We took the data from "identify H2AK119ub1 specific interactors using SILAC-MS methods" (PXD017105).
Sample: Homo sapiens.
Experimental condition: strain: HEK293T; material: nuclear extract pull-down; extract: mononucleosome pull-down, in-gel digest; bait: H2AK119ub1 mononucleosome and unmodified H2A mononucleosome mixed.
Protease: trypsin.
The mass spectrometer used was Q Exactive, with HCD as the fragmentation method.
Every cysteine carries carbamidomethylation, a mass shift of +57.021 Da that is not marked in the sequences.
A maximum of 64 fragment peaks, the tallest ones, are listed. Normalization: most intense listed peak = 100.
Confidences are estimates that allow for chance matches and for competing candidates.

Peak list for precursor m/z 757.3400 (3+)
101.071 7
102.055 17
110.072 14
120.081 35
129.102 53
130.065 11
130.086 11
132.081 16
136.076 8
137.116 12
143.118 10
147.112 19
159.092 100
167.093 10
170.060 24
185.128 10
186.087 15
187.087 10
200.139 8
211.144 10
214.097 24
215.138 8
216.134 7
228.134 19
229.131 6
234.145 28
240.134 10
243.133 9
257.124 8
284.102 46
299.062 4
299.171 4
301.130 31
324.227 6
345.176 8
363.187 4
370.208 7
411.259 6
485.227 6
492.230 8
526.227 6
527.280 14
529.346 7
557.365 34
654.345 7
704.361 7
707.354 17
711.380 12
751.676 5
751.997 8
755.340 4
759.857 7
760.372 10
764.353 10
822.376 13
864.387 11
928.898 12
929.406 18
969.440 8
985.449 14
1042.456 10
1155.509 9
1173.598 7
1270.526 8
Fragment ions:
147.112,y1
234.145,y2
363.187,y3
492.230,y4
707.354,y6
822.376,y7
969.440,y8
485.227,y8^2
1155.509,y10
1270.526,y11
764.353,y13^2
864.387,y15^2
928.898,y16^2
985.449,y17^2
1042.456,y18^2
301.130,b2
129.102,y1-H2O
130.086,y1-NH3
216.134,y2-H2O
345.176,y3-H2O
755.340,y13-H2O^2
284.102,b2-NH3
526.227,b4-NH3
751.676,precursor-NH3^3
200.139,int. NL-CO
215.138,int. LE-CO
228.134,int. NL
243.133,int. LE
102.055,imm. E
120.081,imm. F
159.092,imm. W
929.406,y16^2 iso1
Putative peptide: WNLEAEKEDGEFDSKEESK
Chance of being right: 99%
PTMs: none
Formula: C97H144N24O39
Calculated monoisotopic mass: 2269.0023 Da
Error: -1.8 ppm
Protein's organism: Homo sapiens